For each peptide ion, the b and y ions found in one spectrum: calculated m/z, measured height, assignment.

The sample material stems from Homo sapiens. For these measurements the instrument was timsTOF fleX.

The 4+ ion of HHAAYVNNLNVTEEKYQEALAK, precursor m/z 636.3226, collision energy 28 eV
209.103 12 b4 2+
218.150 10 y2
275.125 20 b2
290.635 9 b5 2+
331.234 13 y3
340.169 8 b6 2+
346.162 15 b3
397.191 28 b7 2+
402.271 13 y4
417.199 39 b4
454.212 52 b8 2+
475.769 22 y8 2+
510.754 21 b9 2+
531.314 10 y5
540.290 33 y9 2+
567.776 34 b10 2+
580.263 95 b5
604.812 18 y10 2+
617.310 23 b11 2+
655.335 73 y11 2+
659.372 14 y6
679.331 77 b6
704.870 74 y12 2+
732.355 5 b13 2+
761.891 100 y13 2+
793.374 40 b7
796.876 6 b14 2+
818.433 37 y14 2+
822.436 22 y7
875.455 16 y15 2+
907.417 45 b8
932.476 33 y16 2+
942.455 13 b16 2+
950.531 8 y8
982.010 11 y17 2+
1006.485 7 b17 2+
1020.501 12 b9
1063.542 4 y18 2+
1071.006 6 b18 2+
1079.573 10 y9
1106.525 9 b19 2+
1134.544 6 b10
1208.616 1 y10
1309.663 3 y11
1408.732 5 y12
1522.775 4 y13

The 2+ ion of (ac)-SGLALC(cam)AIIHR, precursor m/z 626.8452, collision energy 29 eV
312.178 60 y2
425.262 100 y3
538.346 45 y4
609.383 64 y5
644.307 52 b6
715.344 66 b7
828.428 64 b8
941.512 50 b9
1078.571 26 b10

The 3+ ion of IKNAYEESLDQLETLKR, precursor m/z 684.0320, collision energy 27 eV
242.186 57 b2
380.240 69 y6 2+
427.266 53 b4
444.269 100 y7 2+
582.283 44 b10 2+
590.330 40 b5
601.841 37 y10 2+
646.312 41 b11 2+
646.388 42 y5
730.883 52 y12 2+
759.472 29 y6
767.375 94 b13 2+
847.933 96 y14 2+
904.955 41 y15 2+
935.447 36 b8
969.002 42 y16 2+
1002.558 31 y8

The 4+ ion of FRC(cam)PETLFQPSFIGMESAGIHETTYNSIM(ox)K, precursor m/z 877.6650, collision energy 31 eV
452.721 71 b7 2+
526.255 51 b8 2+
590.284 80 b9 2+
638.811 100 b10 2+
690.303 83 b5
755.861 87 b12 2+
791.350 39 b6
812.403 70 b13 2+
840.914 39 b14 2+
904.435 60 b7
906.434 58 b15 2+
942.927 78 y17 2+
1051.503 33 b8
1073.003 72 y19 2+
1165.046 87 y21 2+
1179.562 57 b9
1229.075 88 y22 2+

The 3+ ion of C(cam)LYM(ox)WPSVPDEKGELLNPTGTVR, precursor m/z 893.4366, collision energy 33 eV
274.122 100 b2
437.185 31 b3
1073.503 85 b18 2+
1121.562 64 y20 2+
1124.027 83 b19 2+
1203.061 43 b21 2+
1203.094 57 y21 2+

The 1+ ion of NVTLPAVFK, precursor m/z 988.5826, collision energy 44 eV
393.250 11 y3
428.250 51 b4
561.340 100 y5
674.424 21 y6
695.409 51 b7
775.471 28 y7

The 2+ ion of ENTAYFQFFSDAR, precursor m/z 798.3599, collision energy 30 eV
246.156 95 y2
345.140 99 b3
448.215 64 y4
595.283 87 y5
742.352 65 y6
870.410 100 y7
1017.479 65 y8

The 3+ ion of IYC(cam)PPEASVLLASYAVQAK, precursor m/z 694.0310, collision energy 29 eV
346.208 69 y3
437.185 20 b3
532.311 42 y10 2+
679.377 56 y6
766.409 39 y7
822.454 100 y16 2+
837.446 85 y8
902.469 64 y17 2+
950.531 28 y9
1017.471 45 b9
1130.555 23 b10

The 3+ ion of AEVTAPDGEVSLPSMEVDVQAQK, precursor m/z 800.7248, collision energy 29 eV
300.155 35 b3
346.208 16 y3
401.203 21 b4
458.740 29 y8 2+
472.240 31 b5
474.267 42 y4
524.261 13 y9 2+
573.336 15 y5
616.303 100 y11 2+
672.845 25 y12 2+
684.320 23 b7
688.362 18 y6
716.361 42 y13 2+
741.341 13 b8
765.895 34 y14 2+
787.431 20 y7
858.927 60 y16 2+
870.384 13 b9
916.441 11 y17 2+
916.473 24 y8
964.967 45 y18 2+
969.452 30 b10
1000.486 18 y19 2+
1047.514 21 y9
1051.010 25 y20 2+
1056.484 14 b11
1100.544 26 y21 2+
1134.546 21 y10
1169.568 22 b12
1231.599 16 y11
1353.653 28 b14

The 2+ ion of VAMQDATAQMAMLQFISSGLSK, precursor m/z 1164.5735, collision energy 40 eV
491.282 39 y5
545.239 57 b5
578.314 64 y6
691.398 52 y7
717.324 19 b7
788.361 55 b8
838.467 21 y8
916.419 49 b9
966.525 100 y9
1047.460 31 b10
1079.609 59 y10
1210.650 74 y11
1362.621 27 b13
1637.748 58 b15

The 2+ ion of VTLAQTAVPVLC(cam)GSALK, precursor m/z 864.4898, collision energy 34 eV
614.351 67 b6
685.388 25 b7
784.456 80 b8
944.523 100 y9
1043.592 60 y10
1114.629 25 y11

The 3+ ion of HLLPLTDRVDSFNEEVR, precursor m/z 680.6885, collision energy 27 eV
251.150 100 b2
473.777 63 b8 2+
683.323 26 y11 2+
838.916 39 y14 2+
880.416 8 y7
895.458 59 y15 2+

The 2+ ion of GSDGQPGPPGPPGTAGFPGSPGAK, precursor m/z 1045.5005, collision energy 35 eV
542.221 83 b6
613.330 70 y7
817.420 35 y9
989.505 63 y11
1044.474 83 b12
1046.526 100 y12
1394.706 14 y16
1548.781 57 y18

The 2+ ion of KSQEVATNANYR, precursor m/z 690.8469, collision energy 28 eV
452.225 17 y3
473.235 39 b4
637.305 48 y5
738.353 100 y6
809.390 28 y7
908.458 44 y8
1037.501 43 y9
1043.512 40 b10